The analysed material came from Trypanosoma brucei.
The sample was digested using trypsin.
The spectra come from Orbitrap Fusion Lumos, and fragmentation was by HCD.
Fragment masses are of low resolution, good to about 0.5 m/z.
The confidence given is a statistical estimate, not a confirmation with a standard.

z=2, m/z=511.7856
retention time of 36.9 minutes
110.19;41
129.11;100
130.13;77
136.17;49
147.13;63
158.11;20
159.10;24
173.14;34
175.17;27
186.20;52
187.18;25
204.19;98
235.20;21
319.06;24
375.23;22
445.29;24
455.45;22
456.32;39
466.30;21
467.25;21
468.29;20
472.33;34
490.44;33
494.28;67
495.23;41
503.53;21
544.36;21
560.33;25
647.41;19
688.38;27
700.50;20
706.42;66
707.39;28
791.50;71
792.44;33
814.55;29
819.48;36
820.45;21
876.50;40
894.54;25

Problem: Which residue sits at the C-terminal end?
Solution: Lysine, i.e. K.

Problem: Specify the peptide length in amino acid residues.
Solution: Its length is 9 residues.

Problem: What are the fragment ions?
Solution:
147.13  y1 +K
204.19  y2 +G
472.33  b4
706.42  b6 +FS
819.48  b7 +L
876.50  b8 +G
129.11  y1-H2O
186.20  y2-H2O
688.38  b6-H2O
173.14  a2
707.39  b6 isotope
820.45  b7 isotope

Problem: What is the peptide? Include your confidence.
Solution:
- SIRDFSLGK	0.99

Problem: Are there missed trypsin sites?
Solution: 1, located after R3.

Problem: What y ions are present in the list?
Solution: y1 and y2.